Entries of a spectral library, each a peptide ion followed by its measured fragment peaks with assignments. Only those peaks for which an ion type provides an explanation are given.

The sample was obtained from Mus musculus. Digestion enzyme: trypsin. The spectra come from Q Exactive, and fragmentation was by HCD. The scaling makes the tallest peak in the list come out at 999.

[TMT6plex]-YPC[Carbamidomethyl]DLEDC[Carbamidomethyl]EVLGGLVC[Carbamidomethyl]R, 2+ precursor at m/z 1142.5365
133.04 : 23 = Imm-C(cam)
136.08 : 13 = Imm-Y
158.09 : 12 = y1-NH3
175.12 : 119 = y1
228.13 : 26 = int. LGG
230.17 : 999 = tag ion
318.12 : 40 = y2-NH3
365.24 : 249 = a1
373.12 : 72 = int. PC[Carbamidomethyl]D
393.23 : 264 = b1
486.20 : 27 = int. PC[Carbamidomethyl]DL
604.32 : 13 = y5
661.34 : 44 = y6
765.34 : 119 = b4
774.43 : 32 = y7
873.50 : 43 = y8
1122.50 : 30 = b7
1162.57 : 93 = y10
1277.60 : 12 = y11
1278.60 : 12 = y11 isotope
1519.72 : 43 = y13
Confidence in the match: very high

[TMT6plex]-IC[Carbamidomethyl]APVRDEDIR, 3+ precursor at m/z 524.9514
112.09 : 44 = Imm-R-NH3
133.04 : 21 = Imm-C(cam)
157.11 : 23 = y1-H2O
158.09 : 76 = y1-NH3
169.13 : 32 = int. PV-CO
175.12 : 400 = y1
197.13 : 15 = int. PV
230.17 : 213 = tag ion
245.08 : 13 = int. DE
270.19 : 17 = y2-H2O
271.18 : 97 = y2-NH3
288.20 : 999 = y2
315.26 : 56 = a1
343.25 : 79 = b1
463.78 : 25 = b6++
475.29 : 17 = a2
503.29 : 114 = b2
521.29 : 67 = b7++
532.27 : 15 = y4
546.33 : 45 = a3
574.32 : 169 = b3
585.81 : 66 = b8++
643.32 : 226 = b9++
647.30 : 12 = y5
671.37 : 11 = b4
712.33 : 22 = int. PVRDED
742.45 : 13 = a5
770.44 : 29 = b5
885.45 : 13 = y7-NH3
Confidence in the match: very high

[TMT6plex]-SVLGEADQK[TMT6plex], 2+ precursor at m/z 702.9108
230.17 : 999 = tag ion
289.21 : 144 = a1
317.20 : 520 = b1
376.28 : 200 = y1
388.28 : 243 = a2
398.26 : 69 = b2-H2O
416.27 : 441 = b2
486.33 : 60 = y2-H2O
487.31 : 163 = y2-NH3
501.36 : 74 = a3
504.34 : 684 = y2
529.36 : 250 = b3
586.38 : 100 = b4
619.36 : 98 = y3
687.42 : 60 = a5
690.40 : 136 = y4
693.90 : 40 = precursor-H2O++
715.42 : 177 = b5
786.46 : 59 = b6
819.44 : 34 = y5
876.46 : 191 = y6
883.48 : 27 = b7-H2O
901.48 : 359 = b7
989.55 : 118 = y7
1029.54 : 39 = b8
1088.61 : 40 = y8
Confidence in the match: very high

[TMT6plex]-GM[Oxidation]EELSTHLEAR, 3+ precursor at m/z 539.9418
102.06 : 174 = Imm-E
110.07 : 999 = Imm-H
112.09 : 59 = Imm-R-NH3
158.09 : 107 = y1-NH3
175.12 : 307 = y1
229.13 : 47 = y2-NH3
230.17 : 523 = tag ion
246.16 : 433 = y2
313.17 : 169 = y5++
370.23 : 70 = b2-CH4SO
375.20 : 102 = y3
434.23 : 62 = b2
488.28 : 246 = y4
499.27 : 139 = b3-CH4SO
563.27 : 83 = b3
625.34 : 135 = y5
628.31 : 327 = b4-CH4SO
692.31 : 103 = b4
726.39 : 74 = y6
741.40 : 75 = b5-CH4SO
813.41 : 104 = y7
Confidence in the match: very high

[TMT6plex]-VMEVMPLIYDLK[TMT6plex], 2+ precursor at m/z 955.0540
104.05 : 12 = Imm-M
136.08 : 40 = Imm-Y
183.15 : 59 = int. PL-CO
201.12 : 11 = int. EV-CO
211.14 : 72 = int. PL
229.12 : 12 = int. EV
230.17 : 999 = tag ion
261.09 : 36 = int. ME
301.24 : 237 = a1
324.23 : 28 = int. PLI
329.24 : 439 = b1
342.18 : 24 = int. MPL
359.25 : 13 = y1-NH3
360.16 : 37 = int. MEV
376.28 : 314 = y1
392.18 : 13 = int. IYD
432.29 : 47 = a2
460.28 : 262 = b2
489.36 : 696 = y2
561.33 : 149 = a3
589.32 : 792 = b3
602.32 : 35 = int. PLIYD
604.39 : 114 = y3
660.40 : 113 = a4
688.39 : 446 = b4
767.45 : 124 = y4
791.44 : 41 = a5
819.43 : 227 = b5
880.53 : 45 = y5
916.48 : 24 = b6
1029.57 : 67 = b7
1090.67 : 144 = y7
1142.65 : 23 = b8
1221.71 : 36 = y8
1320.78 : 28 = y9
1420.74 : 14 = b10
1580.86 : 24 = y11
Confidence in the match: very high